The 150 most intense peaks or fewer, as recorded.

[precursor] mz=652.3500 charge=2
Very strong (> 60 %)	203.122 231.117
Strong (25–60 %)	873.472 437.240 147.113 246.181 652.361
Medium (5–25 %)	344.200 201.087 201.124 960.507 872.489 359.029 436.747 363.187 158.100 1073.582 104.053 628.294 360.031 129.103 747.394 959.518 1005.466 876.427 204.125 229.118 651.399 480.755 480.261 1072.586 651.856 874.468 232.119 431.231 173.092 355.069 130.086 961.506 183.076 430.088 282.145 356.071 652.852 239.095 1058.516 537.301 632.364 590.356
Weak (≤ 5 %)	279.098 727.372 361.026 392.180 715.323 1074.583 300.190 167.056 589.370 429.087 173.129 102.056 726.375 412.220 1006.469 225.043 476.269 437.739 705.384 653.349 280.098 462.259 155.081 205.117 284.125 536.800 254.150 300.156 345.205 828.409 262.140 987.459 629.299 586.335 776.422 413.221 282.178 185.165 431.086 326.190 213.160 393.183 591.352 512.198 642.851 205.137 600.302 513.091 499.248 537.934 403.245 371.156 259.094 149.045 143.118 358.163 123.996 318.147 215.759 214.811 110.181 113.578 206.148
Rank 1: MVLSPADKTN(+0.98)VK (prob. 99%)
PTMs: deamidation on N10
Calculated mass: 1302.6853 Da
Precursor error: +0.1 ppm
Explained intensity: 55%
Protein: Hemoglobin subunit alpha (HBA1, P69905)
Residues: 1-12
Organism: Homo sapiens
Measured neutral mass: 1302.685 Da
Order not shown by the fragments: M1-V2, T9-N10
Matched peaks:
m/z 104.053: M immonium
m/z 129.103: y1-H2O
m/z 130.086: y1-NH3
m/z 147.113: y1
m/z 173.129: internal LS-CO
m/z 185.165: internal VL-CO
m/z 201.124: internal LS
m/z 203.122: a2
m/z 204.125: a2 isotope
m/z 213.160: internal VL
m/z 231.117: b2
m/z 232.119: b2 isotope
m/z 246.181: y2
m/z 284.125: internal PAD
m/z 326.190: b3-H2O
m/z 344.200: b3
m/z 345.205: b3 isotope
m/z 371.156: internal SPAD
m/z 412.220: internal PADK
m/z 431.231: b4
m/z 437.240: y8++
m/z 437.739: y8++ isotope
m/z 462.259: y4
m/z 480.755: y9++
m/z 537.301: y10++
m/z 590.356: y5
m/z 628.294: internal PADKTN(+0.98)
m/z 629.299: internal PADKTN(+0.98) isotope
m/z 705.384: y6
m/z 776.422: y7
m/z 873.472: y8
m/z 874.468: y8 isotope
m/z 960.507: y9
m/z 961.506: y9 isotope
m/z 1058.516: b10
m/z 1073.582: y10
m/z 1074.583: y10 isotope

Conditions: Taxonomy: Homo sapiens. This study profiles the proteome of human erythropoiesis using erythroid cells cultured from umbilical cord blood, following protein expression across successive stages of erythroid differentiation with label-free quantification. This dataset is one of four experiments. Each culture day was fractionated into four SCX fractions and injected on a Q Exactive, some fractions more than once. Sample conditions: material: erythroid cells differentiated from umbilical cord blood; fraction: SCX fraction 1; method: label-free, Q Exactive. The digestion used trypsin. Fragmentation method: HCD.